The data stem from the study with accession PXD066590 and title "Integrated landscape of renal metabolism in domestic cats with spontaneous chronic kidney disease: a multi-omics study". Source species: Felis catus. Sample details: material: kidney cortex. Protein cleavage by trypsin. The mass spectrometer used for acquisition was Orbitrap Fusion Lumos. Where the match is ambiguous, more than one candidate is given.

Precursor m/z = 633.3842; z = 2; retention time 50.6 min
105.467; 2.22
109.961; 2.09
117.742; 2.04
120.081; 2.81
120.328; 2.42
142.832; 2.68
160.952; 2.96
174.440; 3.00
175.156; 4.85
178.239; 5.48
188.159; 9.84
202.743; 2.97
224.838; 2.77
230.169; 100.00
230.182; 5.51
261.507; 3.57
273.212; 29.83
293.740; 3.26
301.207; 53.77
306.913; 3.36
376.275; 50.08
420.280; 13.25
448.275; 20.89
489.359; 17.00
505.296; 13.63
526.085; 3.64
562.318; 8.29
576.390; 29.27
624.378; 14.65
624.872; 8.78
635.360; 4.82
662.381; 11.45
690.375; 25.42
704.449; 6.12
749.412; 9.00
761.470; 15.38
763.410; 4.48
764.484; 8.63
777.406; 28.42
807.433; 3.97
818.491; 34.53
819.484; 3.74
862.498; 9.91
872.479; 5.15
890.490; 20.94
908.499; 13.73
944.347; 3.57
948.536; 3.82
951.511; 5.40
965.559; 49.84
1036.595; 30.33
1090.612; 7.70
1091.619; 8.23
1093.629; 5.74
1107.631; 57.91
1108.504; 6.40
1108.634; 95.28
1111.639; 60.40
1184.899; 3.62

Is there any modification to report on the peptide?
Yes; a TMT 6/10/11-plex tag on the N-terminus and a TMT 6/10/11-plex tag on K8.

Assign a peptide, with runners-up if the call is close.
[TMT6plex]-AFGGQSLK[TMT6plex], 99%

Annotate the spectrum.
376.275 [y1], 489.359 [y2], 576.390 [y3], 704.449 [y4], 761.470 [y5], 818.491 [y6], 965.559 [y7], 301.207 [b1], 448.275 [b2], 505.296 [b3], 562.318 [b4], 690.375 [b5], 777.406 [b6], 890.490 [b7], 948.536 [y7-NH3], 872.479 [b7-H2O], 273.212 [a1], 420.280 [a2], 662.381 [a5], 749.412 [a6], 862.498 [a7], 624.378 [precursor-H2O++], 624.872 [precursor-NH3++], 120.081 [immonium F], 230.169 [whole tag]

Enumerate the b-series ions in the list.
b1, b2, b3, b4, b5, b6 and b7.

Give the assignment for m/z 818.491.
The ion y6 gives the peak at m/z 818.491; it corresponds to the last 6 residues (GGQSLK), charge 1+.

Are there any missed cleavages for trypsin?
No.

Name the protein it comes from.
Succinate dehydrogenase [ubiquinone] flavoprotein subunit, mitochondrial (SDHA, A0ABI7VTC6), residues 184 to 191.